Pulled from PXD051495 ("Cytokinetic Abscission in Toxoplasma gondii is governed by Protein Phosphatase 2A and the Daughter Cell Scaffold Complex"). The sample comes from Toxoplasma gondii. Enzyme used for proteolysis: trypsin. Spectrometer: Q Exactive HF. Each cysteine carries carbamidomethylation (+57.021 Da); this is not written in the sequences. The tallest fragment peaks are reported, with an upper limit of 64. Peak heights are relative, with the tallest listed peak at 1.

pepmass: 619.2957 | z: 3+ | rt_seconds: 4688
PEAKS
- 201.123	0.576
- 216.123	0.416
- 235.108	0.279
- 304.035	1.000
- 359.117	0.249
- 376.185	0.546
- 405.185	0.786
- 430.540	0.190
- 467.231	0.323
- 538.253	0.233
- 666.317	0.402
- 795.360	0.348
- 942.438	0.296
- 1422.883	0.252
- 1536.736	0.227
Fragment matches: 467.23 is y3, 538.25 is y4, 666.32 is y5, 795.36 is y6, 942.44 is y7, 201.12 is a2, 359.12 is internal NED
Proposed sequence: DILNEDLTFEQAYER
ID confidence: high, 90%
Also possible: none
Modifications: none | Formula: C81H122N20O30 | Calculated monoisotopic mass: 1854.8636 Da | Precursor error: +0.9 ppm | Share of listed intensity explained: 40% | Bonds covered: 5 of 14 | Protein: Uncharacterized protein (TGME49_215430, A0A125YME7) | Organism: Toxoplasma gondii | Precursor neutral mass: 1854.865 Da | Residues whose order the peaks leave open: D1-T8, Y13-R15